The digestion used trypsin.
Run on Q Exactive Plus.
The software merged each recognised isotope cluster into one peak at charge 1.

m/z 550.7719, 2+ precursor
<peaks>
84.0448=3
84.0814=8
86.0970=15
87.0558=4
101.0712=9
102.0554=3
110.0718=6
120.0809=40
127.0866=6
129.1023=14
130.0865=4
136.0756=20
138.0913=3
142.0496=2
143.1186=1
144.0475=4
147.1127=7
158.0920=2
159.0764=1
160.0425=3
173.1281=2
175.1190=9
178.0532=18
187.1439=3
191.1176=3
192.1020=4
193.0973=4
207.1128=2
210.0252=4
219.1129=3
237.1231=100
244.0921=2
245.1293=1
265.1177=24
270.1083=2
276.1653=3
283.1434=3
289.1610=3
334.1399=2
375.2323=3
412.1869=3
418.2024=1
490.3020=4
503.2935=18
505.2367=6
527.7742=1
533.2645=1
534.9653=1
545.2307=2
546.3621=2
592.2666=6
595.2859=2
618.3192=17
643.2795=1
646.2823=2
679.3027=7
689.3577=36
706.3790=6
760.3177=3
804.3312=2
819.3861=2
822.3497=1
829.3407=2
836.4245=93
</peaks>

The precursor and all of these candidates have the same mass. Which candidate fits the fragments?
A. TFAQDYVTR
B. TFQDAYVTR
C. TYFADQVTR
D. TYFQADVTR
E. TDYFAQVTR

TYFADQVTR, labeled C. b and y ions matched: 3 for A, 3 for B, 9 for C, 7 for D and 4 for E.

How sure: very strong
Peak annotations: 84.0448 = imm. Q-17, 101.0712 = imm. Q, 120.0809 = imm. F, 136.0756 = imm. Y, 158.0920 = y1-17, 175.1190 = y1, 191.1176 = internal-FA-28, 219.1129 = internal-FA, 237.1231 = a2, 244.0921 = internal-DQ, 265.1177 = b2, 276.1653 = y2, 334.1399 = internal-FAD, 375.2323 = y3, 412.1869 = b3, 503.2935 = y4, 618.3192 = y5, 689.3577 = y6, 836.4245 = y7